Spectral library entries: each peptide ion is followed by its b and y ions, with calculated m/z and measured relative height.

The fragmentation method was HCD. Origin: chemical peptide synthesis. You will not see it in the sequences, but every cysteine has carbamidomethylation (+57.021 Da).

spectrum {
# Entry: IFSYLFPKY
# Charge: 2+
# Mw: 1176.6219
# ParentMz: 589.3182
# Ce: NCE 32
182.081 [3.0] y1; 261.160 [28.0] b2; 310.176 [15.0] y2; 348.192 [7.0] b3; 407.229 [100.0] y3
511.255 [9.0] b4; 554.297 [28.0] y4; 667.381 [11.0] y5; 830.445 [12.0] y6; 917.477 [73.0] y7
1064.545 [30.0] y8
}

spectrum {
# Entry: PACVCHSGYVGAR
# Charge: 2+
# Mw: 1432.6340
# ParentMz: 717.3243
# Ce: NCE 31
169.097 [15.0] b2; 175.119 [20.0] y1; 303.178 [12.0] y3; 329.128 [70.0] b3; 402.246 [8.0] y4
428.196 [23.0] b4; 503.730 [17.0] y9++; 553.264 [8.0] y10++; 588.227 [10.0] b5; 622.331 [25.0] y6
633.279 [55.0] y11++; 668.798 [59.0] y12++; 709.363 [56.0] y7; 725.286 [16.0] b6; 812.318 [8.0] b7
846.422 [63.0] y8; 1006.452 [100.0] y9; 1105.521 [41.0] y10; 1265.551 [21.0] y11
}

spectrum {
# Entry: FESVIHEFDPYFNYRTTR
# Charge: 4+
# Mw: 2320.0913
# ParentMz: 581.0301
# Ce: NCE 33
175.119 [3.0] y1; 277.118 [11.0] b2; 364.150 [2.0] b3; 377.214 [1.0] y3; 406.540 [2.0] y9+++
479.249 [3.0] y7++; 560.780 [3.0] y8++; 582.606 [29.0] y13+++; 609.307 [100.0] y9++; 620.301 [7.0] y14+++
653.323 [1.0] y15+++; 666.820 [5.0] y10++; 682.334 [12.0] y16+++; 713.362 [2.0] b6; 725.348 [4.0] y17+++
740.354 [17.0] y11++; 804.876 [26.0] y12++; 873.405 [21.0] y13++; 929.947 [5.0] y14++; 1217.606 [3.0] y9
}

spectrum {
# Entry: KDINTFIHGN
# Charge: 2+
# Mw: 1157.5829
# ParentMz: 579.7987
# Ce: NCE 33
133.061 [10.0] y1; 190.082 [2.0] y2; 244.129 [21.0] b2; 327.141 [100.0] y3; 357.213 [16.0] b3
360.190 [1.0] b6++; 440.225 [15.0] y4; 458.238 [4.0] y8++; 471.256 [9.0] b4; 485.261 [17.0] b8++
513.772 [8.0] b9++; 572.304 [5.0] b5; 587.294 [7.0] y5; 688.341 [8.0] y6; 719.372 [11.0] b6
802.384 [10.0] y7; 832.456 [25.0] b7; 915.468 [7.0] y8; 969.515 [2.0] b8; 1030.495 [11.0] y9
}

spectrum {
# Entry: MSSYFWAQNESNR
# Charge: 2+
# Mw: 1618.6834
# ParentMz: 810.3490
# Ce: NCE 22
306.112 [7.7] b3; 376.194 [11.5] y3; 469.175 [7.7] b4; 505.237 [7.7] y4; 576.265 [3.8] y9++
616.244 [15.4] b5; 619.279 [30.8] y5; 657.797 [7.7] y10++; 701.313 [23.1] y11++; 744.829 [7.7] y12++
747.338 [38.5] y6; 802.323 [23.1] b6; 818.375 [80.8] y7; 873.360 [3.8] b7; 1001.419 [3.8] b8
1004.454 [100.0] y8; 1151.523 [57.7] y9; 1244.504 [7.7] b10; 1314.586 [7.7] y10; 1401.618 [11.5] y11
1488.650 [3.8] y12
}

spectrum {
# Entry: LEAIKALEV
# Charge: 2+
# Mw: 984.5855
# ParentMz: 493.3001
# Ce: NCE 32
118.086 [33.0] y1; 243.134 [100.0] b2; 247.129 [5.0] y2; 314.171 [40.0] b3; 427.255 [6.0] b4
555.350 [12.0] b5; 559.345 [35.0] y5; 626.387 [62.0] b6; 672.429 [17.0] y6; 739.471 [12.0] b7
743.466 [62.0] y7; 868.514 [11.0] b8; 872.509 [21.0] y8
}

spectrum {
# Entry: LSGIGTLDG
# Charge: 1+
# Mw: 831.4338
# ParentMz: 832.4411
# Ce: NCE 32
191.066 [16.0] y2; 201.123 [36.0] b2; 258.145 [100.0] b3; 304.150 [50.0] y3; 371.229 [32.0] b4
405.198 [16.0] y4; 428.250 [22.0] b5; 462.219 [30.0] y5; 529.298 [64.0] b6; 575.304 [18.0] y6
632.325 [24.0] y7; 642.382 [16.0] b7; 719.357 [14.0] y8; 757.409 [16.0] b8
}

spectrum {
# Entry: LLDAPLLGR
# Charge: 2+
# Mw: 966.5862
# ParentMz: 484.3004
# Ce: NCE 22
227.175 [39.0] b2; 232.140 [3.0] y2; 278.184 [2.0] y5++; 342.202 [18.0] b3; 345.224 [1.0] y3
371.216 [3.0] y7++; 413.239 [13.0] b4; 427.758 [3.0] y8++; 458.309 [1.0] y4; 555.361 [46.0] y5
626.398 [15.0] y6; 741.425 [100.0] y7; 854.509 [8.0] y8
}

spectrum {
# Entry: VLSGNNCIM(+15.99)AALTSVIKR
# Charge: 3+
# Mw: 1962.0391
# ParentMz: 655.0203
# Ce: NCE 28
175.119 [4.0] y1; 213.160 [21.0] b2; 300.192 [2.0] b3; 303.214 [1.0] y2; 352.227 [2.0] y6++
408.769 [2.0] y7++; 416.298 [3.0] y3; 444.287 [1.0] y8++; 479.806 [2.0] y9++; 515.366 [2.0] y4
553.324 [3.0] y10++; 602.398 [5.0] y5; 609.866 [4.0] y11++; 689.881 [6.0] y12++; 703.446 [11.0] y6
746.902 [7.0] y13++; 803.924 [6.0] y14++; 816.530 [9.0] y7; 832.435 [14.0] y15++; 858.414 [2.0] b8
875.951 [100.0] y16++; 887.567 [5.0] y8; 932.493 [9.0] y17++; 958.604 [6.0] y9; 1105.640 [4.0] y10
1218.724 [1.0] y11
}

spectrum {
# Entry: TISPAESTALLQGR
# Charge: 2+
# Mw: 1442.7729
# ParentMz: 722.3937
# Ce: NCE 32
175.119 [7.0] y1; 215.139 [72.0] b2; 232.140 [20.0] y2; 302.171 [27.0] b3; 360.199 [28.0] y3
399.224 [1.0] b4; 470.261 [2.0] b5; 473.283 [40.0] y4; 523.285 [2.0] y10++; 571.812 [89.0] y11++
586.367 [39.0] y5; 599.304 [2.0] b6; 615.328 [38.0] y12++; 657.404 [50.0] y6; 758.452 [44.0] y7
845.484 [100.0] y8; 974.527 [70.0] y9; 1045.564 [53.0] y10; 1142.616 [90.0] y11; 1212.647 [3.0] b12
1229.648 [75.0] y12
}

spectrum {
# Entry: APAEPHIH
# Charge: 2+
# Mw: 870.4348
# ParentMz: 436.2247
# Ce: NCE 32
156.077 [80.0] y1; 169.097 [65.0] b2; 240.134 [15.0] b3; 252.140 [6.0] y4++; 269.161 [39.0] y2
369.177 [8.0] b4; 400.706 [89.0] y7++; 406.220 [20.0] y3; 503.272 [100.0] y4; 603.289 [5.0] b6
632.315 [14.0] y5; 703.352 [67.0] y6; 800.405 [17.0] y7
}

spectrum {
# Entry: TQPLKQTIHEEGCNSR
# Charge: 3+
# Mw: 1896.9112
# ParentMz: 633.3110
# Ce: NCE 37
175.119 [11.0] y1; 230.114 [67.0] b2; 262.151 [4.0] y2; 327.166 [3.0] b3; 376.194 [5.0] y3
494.699 [44.0] y8++; 536.225 [4.0] y4; 551.241 [4.0] y9++; 568.345 [11.0] b5; 593.246 [44.0] y5
601.765 [6.0] y10++; 665.794 [14.0] y11++; 722.289 [52.0] y6; 729.841 [56.0] y12++; 786.383 [25.0] y13++
834.910 [57.0] y14++; 851.331 [74.0] y7; 988.390 [100.0] y8; 1101.474 [31.0] y9; 1202.522 [54.0] y10
1330.580 [28.0] y11; 1458.675 [6.0] y12
}

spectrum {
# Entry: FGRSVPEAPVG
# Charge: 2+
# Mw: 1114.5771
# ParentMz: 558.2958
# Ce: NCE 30
175.108 [3.0] y2; 272.160 [66.0] y3; 322.679 [1.0] b6++; 343.198 [7.0] y4; 387.201 [3.0] b7++
422.719 [24.0] b8++; 448.230 [2.0] b4; 471.246 [30.0] b9++; 520.780 [2.0] b10++; 547.299 [14.0] b5
569.293 [5.0] y6; 644.352 [2.0] b6; 773.394 [28.0] b7; 844.431 [100.0] b8
}